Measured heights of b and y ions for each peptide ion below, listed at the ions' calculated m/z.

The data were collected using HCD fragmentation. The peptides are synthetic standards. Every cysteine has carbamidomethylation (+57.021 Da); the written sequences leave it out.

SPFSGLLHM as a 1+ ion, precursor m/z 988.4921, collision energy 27
-----
• 287.117=889 (y_2)
• 332.160=120 (b_3)
• 400.201=519 (y_3)
• 419.193=30 (b_4)
• 476.214=120 (b_5)
• 513.285=140 (y_4)
• 570.307=220 (y_5)
• 589.298=699 (b_6)
• 657.339=519 (y_6)
• 702.382=849 (b_7)
• 804.407=320 (y_7)
• 839.441=999 (b_8)
• 901.460=110 (y_8)
-----

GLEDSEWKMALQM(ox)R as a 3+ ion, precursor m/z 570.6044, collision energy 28
-----
• 171.113=280 (b_2)
• 175.119=20 (y_1)
• 282.152=20 (y_4^2)
• 300.155=30 (b_3)
• 317.671=10 (y_5^2)
• 322.154=20 (y_2)
• 415.182=10 (b_4)
• 447.238=50 (y_7^2)
• 450.213=90 (y_3)
• 540.278=120 (y_8^2)
• 563.297=110 (y_4)
• 604.799=40 (y_9^2)
• 634.334=130 (y_5)
• 648.315=200 (y_10^2)
• 705.829=420 (y_11^2)
• 765.375=140 (y_6)
• 770.350=999 (y_12^2)
• 893.470=40 (y_7)
• 1079.549=10 (y_8)
-----

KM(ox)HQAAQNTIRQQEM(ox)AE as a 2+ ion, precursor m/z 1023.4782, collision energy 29
-----
• 276.138=83 (b_2)
• 366.133=83 (y_3)
• 413.197=250 (b_3)
• 541.255=250 (b_4)
• 612.292=250 (b_5)
• 683.329=166 (b_6)
• 776.394=166 (b_13^2)
• 811.388=83 (b_7)
• 840.915=333 (b_14^2)
• 885.913=999 (y_15^2)
• 907.394=333 (y_7)
• 914.433=250 (b_15^2)
• 949.952=333 (b_16^2)
• 1020.478=166 (y_8)
• 1235.568=166 (y_10)
• 1363.627=83 (y_11)
• 1434.664=83 (y_12)
• 1505.701=83 (y_13)
-----